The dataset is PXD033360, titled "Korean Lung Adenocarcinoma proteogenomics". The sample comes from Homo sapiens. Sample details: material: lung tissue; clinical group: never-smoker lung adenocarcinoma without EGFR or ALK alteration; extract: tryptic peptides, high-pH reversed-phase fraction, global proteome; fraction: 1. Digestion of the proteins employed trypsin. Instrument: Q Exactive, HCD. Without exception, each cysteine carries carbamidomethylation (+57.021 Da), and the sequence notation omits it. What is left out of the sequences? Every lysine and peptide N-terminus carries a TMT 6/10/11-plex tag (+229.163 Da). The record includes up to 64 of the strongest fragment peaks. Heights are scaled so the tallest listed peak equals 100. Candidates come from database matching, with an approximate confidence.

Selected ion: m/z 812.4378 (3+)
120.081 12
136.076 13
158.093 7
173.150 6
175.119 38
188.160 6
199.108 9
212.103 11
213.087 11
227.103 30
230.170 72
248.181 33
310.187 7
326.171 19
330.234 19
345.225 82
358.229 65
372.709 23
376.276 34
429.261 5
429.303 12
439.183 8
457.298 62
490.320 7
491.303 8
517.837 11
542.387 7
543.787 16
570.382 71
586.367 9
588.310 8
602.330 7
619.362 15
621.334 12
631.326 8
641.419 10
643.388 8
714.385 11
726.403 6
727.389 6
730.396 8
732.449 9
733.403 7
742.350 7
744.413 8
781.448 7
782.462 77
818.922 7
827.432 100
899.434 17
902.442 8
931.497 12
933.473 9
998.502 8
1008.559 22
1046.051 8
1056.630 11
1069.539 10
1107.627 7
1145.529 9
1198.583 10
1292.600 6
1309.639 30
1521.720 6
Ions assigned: 827.43 (y15^2+) | 345.23 (y3) | 782.46 (b5) | 230.17 (cleaved tag) | 570.38 (b3) | 358.23 (b1) | 457.30 (b2) | 175.12 (y1) | 227.10 (internal PE) | 372.71 (y6^2+) | 1008.56 (b7) | 330.23 (a1) | 326.17 (internal LPD) | 899.43 (y8-NH3) | 543.79 (y10^2+) | 429.30 (a2) | 714.39 (y13^2+) | 213.09 (internal PD) | 1198.58 (y11-NH3) | 1069.54 (y10-NH3) | 199.11 (internal PE-CO) | 933.47 (y17^2+) | 1046.05 (b17^2+) | 439.18 (internal PDPE) | 588.31 (y5) | 744.41 (y6) | 998.50 (y9-NH3) | 818.92 (y15-NH3^2+) | 542.39 (a3) | 1107.63 (b8) | 158.09 (y1-NH3) | 726.40 (y6-H2O) | 727.39 (y6-NH3)
Proposed peptides: {"QVLPDPEVLEAVGDRQDGLR": "high"}
Formula: C102[13C]4H176N29[15N]O35 | Bonds covered: 11 of 19 | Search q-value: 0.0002 | Source protein: Pre-B-cell leukemia transcription factor-interacting protein 1 (PBXIP1, Q96AQ6) | Location: 231-250 | Precursor neutral mass: 2434.292 Da | Order not shown by the fragments: P4-D5, P6-E7, L9-E10, A11-D14, Q16-D17, G18-L19